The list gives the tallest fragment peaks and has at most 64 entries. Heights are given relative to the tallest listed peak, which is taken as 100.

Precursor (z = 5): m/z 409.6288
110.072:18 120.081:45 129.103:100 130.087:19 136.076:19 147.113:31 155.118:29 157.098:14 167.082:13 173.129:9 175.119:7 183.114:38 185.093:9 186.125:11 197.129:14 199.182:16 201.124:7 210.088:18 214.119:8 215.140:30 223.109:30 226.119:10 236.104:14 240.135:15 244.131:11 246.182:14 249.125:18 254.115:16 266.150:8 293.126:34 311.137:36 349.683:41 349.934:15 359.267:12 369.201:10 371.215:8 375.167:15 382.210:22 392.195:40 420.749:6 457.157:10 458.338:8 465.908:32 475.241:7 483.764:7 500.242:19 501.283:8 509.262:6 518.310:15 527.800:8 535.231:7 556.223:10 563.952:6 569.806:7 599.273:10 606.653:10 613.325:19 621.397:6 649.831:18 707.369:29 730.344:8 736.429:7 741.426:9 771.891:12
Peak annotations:
147.113: y1 +K
246.182: y2 +V
359.267: y3 +L
458.338: y4 +V
621.397: y5 +Y
736.429: y6 +D
501.283: y9^2+ +GAH
569.806: y10^2+ +H
707.369: y13^2+ +GAF
771.891: y14^2+ +E
563.952: y15^3+ +F
606.653: y16^3+ +K
475.241: b13^3+
129.103: y1-H2O
130.087: y1-NH3
741.426: b7-H2O
371.215: b7-H2O^2+
199.182: a2
110.072: H immonium
120.081: F immonium
136.076: Y immonium
Top candidate: IIKFEGAFHGAHDYVLVK (99%)
Mods: none
Formula: C98H146N24O24
Matched intensity: 35%
From protein: Glutamate-1-semialdehyde 2,1-aminomutase (hemL, Q6M0P5)

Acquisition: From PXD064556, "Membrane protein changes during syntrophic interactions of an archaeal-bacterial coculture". The study's record names Nitratidesulfovibrio vulgaris str. Hildenborough and Methanococcus maripaludis S2. Stationary-phase cells pelleted, washed, sonicated in Tris; 100 µg protein reduced, alkylated and trypsin-digested by protein aggregation capture; peptides analysed by EASY nanoLC1000 with Orbitrap Exploris 480 MS/MS, label-free. Proteolytic enzyme: trypsin. MS instrument: Orbitrap Exploris 480 | fragmentation: HCD.